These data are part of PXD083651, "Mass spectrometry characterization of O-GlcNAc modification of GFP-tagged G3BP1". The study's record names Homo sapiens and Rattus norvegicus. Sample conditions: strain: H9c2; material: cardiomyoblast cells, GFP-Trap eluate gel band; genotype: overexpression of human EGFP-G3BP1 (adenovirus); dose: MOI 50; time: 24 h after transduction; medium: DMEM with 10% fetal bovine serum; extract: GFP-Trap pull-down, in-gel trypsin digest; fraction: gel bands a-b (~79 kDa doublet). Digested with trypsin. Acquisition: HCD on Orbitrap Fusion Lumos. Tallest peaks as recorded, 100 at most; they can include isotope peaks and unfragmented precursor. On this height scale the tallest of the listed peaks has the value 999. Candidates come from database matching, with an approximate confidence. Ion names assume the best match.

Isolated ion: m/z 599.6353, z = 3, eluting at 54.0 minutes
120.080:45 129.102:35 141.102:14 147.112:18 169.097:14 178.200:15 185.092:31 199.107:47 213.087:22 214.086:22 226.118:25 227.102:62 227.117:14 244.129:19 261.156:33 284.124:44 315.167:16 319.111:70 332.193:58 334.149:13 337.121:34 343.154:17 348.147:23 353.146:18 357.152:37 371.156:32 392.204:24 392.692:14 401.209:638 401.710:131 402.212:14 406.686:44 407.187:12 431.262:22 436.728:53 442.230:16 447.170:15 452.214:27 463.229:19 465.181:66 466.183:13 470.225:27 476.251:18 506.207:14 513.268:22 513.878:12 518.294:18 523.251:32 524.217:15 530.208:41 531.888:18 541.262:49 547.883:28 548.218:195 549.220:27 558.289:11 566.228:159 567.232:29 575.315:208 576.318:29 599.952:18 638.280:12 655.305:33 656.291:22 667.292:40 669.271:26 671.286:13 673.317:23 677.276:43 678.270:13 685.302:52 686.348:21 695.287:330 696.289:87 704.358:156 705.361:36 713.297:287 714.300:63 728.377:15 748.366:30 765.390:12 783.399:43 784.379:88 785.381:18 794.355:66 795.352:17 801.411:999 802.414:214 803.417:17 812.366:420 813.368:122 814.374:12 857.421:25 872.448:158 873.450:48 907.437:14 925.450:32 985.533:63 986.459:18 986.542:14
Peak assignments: y1 +K at 147.11, y2 +N at 261.16, y3 +A at 332.19, y4 +V at 431.26, y5 +S at 518.29, y6 +G at 575.32, y7 +E at 704.36, y8 +P at 801.41, y8(2+) at 401.21, y9 +A at 872.45, y9(2+) at 436.73, y10 +L at 985.53, b2 +(+42.01)-FM(+15.99) at 337.12, b3 +Q at 465.18, b4 +T at 566.23, b5 +F at 713.30, b6 +V at 812.37, b7 +L at 925.45, y1-H2O at 129.10, y2-NH3 at 244.13, y3-NH3 at 315.17, y6-NH3 at 558.29, y7-H2O at 686.35, y8-H2O at 783.40, y8-NH3 at 784.38, y8-H2O(2+) at 392.20, y8-NH3(2+) at 392.69, b2-H2O at 319.11, b3-H2O at 447.17, b4-H2O at 548.22, b5-H2O at 695.29, b6-CH4SO at 748.37, b6-H2O at 794.36, b7-H2O at 907.44, a5 at 685.30, internal AP-CO at 141.10, internal AP at 169.10, internal PE-CO at 199.11, internal PE at 227.10, internal PEG at 284.12, internal PEGS at 371.16, internal PEGSV at 470.23, internal QTFV at 476.25, internal M(+15.99)QTF at 524.22, internal PEGSVA at 541.26, imm F at 120.08, y8(2+) isotope at 401.71, y8(2+) 2nd isotope at 402.21, b3 isotope at 466.18, b4-H2O isotope at 549.22, b4 isotope at 567.23, y6 isotope at 576.32, b5-H2O isotope at 696.29, y7 isotope at 705.36, b5 isotope at 714.30, y8-NH3 isotope at 785.38, b6-H2O isotope at 795.35, y8 isotope at 802.41, y8 2nd isotope at 803.42, b6 isotope at 813.37, b6 2nd isotope at 814.37, y9 isotope at 873.45, y10 isotope at 986.54
Candidate sequences:
- (+42.01)-FM(+15.99)QTFVLAPEGSVANK | 85%
PTMs: acetylation on the N-terminus and oxidation on M2; Molecular formula: C81H125N19O25S; Matched intensity: 87%; Backbone bonds with an ion: 14 of 15; Residues the ladder does not order: F1-M2